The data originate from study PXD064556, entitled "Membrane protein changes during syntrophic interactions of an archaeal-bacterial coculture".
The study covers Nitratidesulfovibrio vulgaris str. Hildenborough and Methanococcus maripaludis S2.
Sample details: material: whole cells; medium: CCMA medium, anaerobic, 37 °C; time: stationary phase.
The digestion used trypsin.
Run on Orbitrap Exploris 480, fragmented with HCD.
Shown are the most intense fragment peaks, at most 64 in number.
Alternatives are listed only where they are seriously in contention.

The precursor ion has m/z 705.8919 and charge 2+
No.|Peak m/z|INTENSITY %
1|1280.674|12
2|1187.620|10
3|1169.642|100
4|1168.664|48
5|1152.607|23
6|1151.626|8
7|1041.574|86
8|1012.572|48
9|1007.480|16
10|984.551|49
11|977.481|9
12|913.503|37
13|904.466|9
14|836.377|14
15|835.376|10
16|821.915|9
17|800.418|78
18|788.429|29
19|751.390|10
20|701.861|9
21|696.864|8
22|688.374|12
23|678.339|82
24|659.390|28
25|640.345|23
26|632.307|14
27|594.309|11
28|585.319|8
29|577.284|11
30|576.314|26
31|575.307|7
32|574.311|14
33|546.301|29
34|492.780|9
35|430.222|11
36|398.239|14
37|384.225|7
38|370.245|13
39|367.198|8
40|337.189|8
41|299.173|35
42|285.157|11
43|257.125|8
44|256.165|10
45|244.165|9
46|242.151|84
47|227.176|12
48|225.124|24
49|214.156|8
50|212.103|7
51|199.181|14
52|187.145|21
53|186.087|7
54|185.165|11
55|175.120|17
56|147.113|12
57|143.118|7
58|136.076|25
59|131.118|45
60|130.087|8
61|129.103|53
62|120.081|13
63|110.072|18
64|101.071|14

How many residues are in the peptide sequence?
A total of 13 residues.

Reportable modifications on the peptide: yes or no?
No, none.

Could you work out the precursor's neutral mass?
1409.769 Da, calculated as (m/z − 1.00728) × 2.

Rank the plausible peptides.
IQQGPVELGNLSR (secure)

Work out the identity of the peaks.
101.071 immonium Q, 175.120 y_1, 214.156 a_2, 225.124 b_2-NH3, 242.151 b_2, 285.157 internal-LGN, 398.239 internal-LGNL, 492.780 y_9²⁺, 546.301 y_5, 576.314 y_11-H2O²⁺, 585.319 y_11²⁺, 640.345 y_12-H2O²⁺, 659.390 y_6, 788.429 y_7, 984.551 y_9, 1041.574 y_10, 1151.626 y_11-H2O, 1152.607 y_11-NH3, 1169.642 y_11, 1280.674 y_12-NH3

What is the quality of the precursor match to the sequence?
The error is +4.7 ppm, given a calculated m/z of 705.8886.